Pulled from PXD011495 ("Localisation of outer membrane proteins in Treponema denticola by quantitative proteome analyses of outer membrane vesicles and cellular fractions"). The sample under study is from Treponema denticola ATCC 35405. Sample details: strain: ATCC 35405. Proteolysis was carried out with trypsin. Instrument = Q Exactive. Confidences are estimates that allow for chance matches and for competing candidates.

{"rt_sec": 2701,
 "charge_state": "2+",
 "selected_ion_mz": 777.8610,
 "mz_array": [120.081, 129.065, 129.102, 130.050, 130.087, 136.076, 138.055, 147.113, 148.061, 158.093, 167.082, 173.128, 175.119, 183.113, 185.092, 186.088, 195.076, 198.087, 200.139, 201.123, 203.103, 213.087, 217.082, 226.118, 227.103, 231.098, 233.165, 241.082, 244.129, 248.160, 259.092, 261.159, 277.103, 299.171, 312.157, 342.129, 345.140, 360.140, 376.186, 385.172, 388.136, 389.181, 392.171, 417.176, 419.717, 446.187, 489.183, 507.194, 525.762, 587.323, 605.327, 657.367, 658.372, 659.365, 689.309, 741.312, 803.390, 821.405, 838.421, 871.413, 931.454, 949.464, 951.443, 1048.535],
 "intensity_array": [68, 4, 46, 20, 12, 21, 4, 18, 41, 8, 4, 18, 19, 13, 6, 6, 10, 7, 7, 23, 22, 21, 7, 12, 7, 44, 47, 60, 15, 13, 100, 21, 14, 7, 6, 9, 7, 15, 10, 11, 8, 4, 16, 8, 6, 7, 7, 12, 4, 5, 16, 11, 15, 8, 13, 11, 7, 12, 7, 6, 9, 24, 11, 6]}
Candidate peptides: {"FLDKTSEQVTEEE": "very high, 99%"}
Mass error: -1.4 ppm
Matched intensity: 61%
Bonds covered: 8 of 12
Protein match: Uncharacterized protein (TDE_2244, Q73KH4)
Location: 394-406
Protein's organism: Treponema denticola
Observed mass: 1553.707 Da
Matched peaks: 120.081 -> imm F | 130.050 -> y1-H2O | 148.061 -> y1 | 173.128 -> internal VT-CO | 183.113 -> internal VT-H2O | 201.123 -> internal VT | 203.103 -> internal TE-CO | 213.087 -> internal TE-H2O | 217.082 -> internal SE | 231.098 -> internal TE | 233.165 -> a2 | 244.129 -> internal DK | 259.092 -> y2-H2O | 261.159 -> b2 | 277.103 -> y2 | 342.129 -> internal TEE-H2O | 345.140 -> internal SEQ | 360.140 -> internal TEE | 376.186 -> b3 | 388.136 -> y3-H2O | 446.187 -> internal TSEQ | 489.183 -> y4-H2O | 507.194 -> y4 | 587.323 -> b5-H2O | 605.327 -> b5 | 803.390 -> b7-H2O | 821.405 -> b7 | 931.454 -> b8-H2O | 949.464 -> b8 | 1048.535 -> b9